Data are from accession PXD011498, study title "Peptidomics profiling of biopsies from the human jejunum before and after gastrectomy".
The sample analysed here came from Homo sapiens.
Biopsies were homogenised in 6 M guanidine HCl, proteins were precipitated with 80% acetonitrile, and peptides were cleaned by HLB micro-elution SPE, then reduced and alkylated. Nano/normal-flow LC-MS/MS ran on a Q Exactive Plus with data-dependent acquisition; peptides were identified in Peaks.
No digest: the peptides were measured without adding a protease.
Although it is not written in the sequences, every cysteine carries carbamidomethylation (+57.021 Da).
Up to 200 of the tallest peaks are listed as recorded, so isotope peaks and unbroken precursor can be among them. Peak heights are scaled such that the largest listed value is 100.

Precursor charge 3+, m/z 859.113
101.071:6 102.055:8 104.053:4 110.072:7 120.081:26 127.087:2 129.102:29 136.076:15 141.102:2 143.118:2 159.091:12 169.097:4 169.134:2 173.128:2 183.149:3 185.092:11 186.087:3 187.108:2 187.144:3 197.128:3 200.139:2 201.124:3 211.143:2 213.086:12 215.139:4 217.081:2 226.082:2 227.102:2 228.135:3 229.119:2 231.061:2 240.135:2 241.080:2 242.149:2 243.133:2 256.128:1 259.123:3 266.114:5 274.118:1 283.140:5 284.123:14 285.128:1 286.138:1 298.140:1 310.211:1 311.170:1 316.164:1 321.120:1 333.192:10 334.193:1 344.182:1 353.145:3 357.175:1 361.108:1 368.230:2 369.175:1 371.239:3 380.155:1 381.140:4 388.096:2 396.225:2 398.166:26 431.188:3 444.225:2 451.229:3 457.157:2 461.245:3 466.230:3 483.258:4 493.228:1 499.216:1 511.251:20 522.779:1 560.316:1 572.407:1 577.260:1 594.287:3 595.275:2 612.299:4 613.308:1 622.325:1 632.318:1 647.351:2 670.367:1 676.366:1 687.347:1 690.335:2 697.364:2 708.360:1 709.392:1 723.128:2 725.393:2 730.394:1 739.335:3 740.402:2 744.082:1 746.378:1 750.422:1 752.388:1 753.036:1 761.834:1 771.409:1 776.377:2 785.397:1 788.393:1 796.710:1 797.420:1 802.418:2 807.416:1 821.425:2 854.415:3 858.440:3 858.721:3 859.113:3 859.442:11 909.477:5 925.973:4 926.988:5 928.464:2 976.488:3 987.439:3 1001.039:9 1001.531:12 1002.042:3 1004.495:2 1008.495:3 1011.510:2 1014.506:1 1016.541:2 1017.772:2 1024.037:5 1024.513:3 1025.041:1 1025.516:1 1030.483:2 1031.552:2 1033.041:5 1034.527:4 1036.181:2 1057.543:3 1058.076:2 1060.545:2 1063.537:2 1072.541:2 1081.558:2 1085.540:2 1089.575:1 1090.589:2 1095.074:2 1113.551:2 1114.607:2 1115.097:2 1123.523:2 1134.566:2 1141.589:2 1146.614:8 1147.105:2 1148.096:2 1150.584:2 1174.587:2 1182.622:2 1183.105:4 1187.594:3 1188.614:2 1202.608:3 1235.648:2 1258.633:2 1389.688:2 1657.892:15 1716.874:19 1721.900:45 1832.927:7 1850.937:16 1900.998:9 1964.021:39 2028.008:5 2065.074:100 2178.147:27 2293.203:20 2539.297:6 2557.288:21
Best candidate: DPANITLEPM(ox)EIRTFLASVQWK, probability 0.98
Formula: C116H183N29O35S
Bond coverage: 11 of 21
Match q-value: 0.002
Source protein: Lysosomal alpha-mannosidase (MAN2B1, O00754)
Position in protein: 986-1007
Taxon: Homo sapiens
Neutral mass: 2574.317 Da
Matched peaks: 101.071 -> imm. Q, 102.055 -> imm. E, 104.053 -> imm. M, 120.081 -> imm. F, 129.102 -> y1-H2O, 141.102 -> internal-PA-CO, 159.091 -> imm. W, 169.097 -> internal-PA, 185.092 -> a2, 186.087 -> internal-AN, 187.108 -> internal-SV, 187.144 -> internal-IT-CO, 197.128 -> internal-IT-H2O, 200.139 -> internal-NI-CO, 213.086 -> b2, 215.139 -> internal-IT, 227.102 -> internal-EP, 228.135 -> internal-NI, 243.133 -> internal-LE, 256.128 -> a3, 266.114 -> b3-H2O, 283.140 -> internal-PAN, 284.123 -> b3, 285.128 -> b3 13C, 316.164 -> y2-NH3, 333.192 -> y2, 334.193 -> y2 13C, 344.182 -> internal-TLE, 371.239 -> internal-IRT, 380.155 -> b4-H2O, 381.140 -> b4-NH3, 396.225 -> internal-PANI, 398.166 -> b4, 444.225 -> y3-NH3, 461.245 -> y3, 483.258 -> a5, 511.251 -> b5, 560.316 -> y4, 594.287 -> b6-H2O, 595.275 -> b6-NH3, 612.299 -> b6, 613.308 -> b6 13C, 647.351 -> y5, 708.360 -> b7-NH3, 730.394 -> y12-H2O^2+, 854.415 -> b8, 859.113 -> precursor^3+, 925.973 -> y15^2+, 1001.039 -> y17-CH4SO^2+, 1008.495 -> b18^2+, 1024.037 -> y17-H2O^2+, 1024.513 -> y17-NH3^2+, 1033.041 -> y17^2+, 1089.575 -> y18^2+, 1113.551 -> b20-NH3^2+, 1114.607 -> y19-CH4SO^2+, 1146.614 -> y19^2+, 1657.892 -> y14-CH4SO, 1721.900 -> y14, 1832.927 -> y15-H2O, 1850.937 -> y15, 1964.021 -> y16, 2065.074 -> y17, 2178.147 -> y18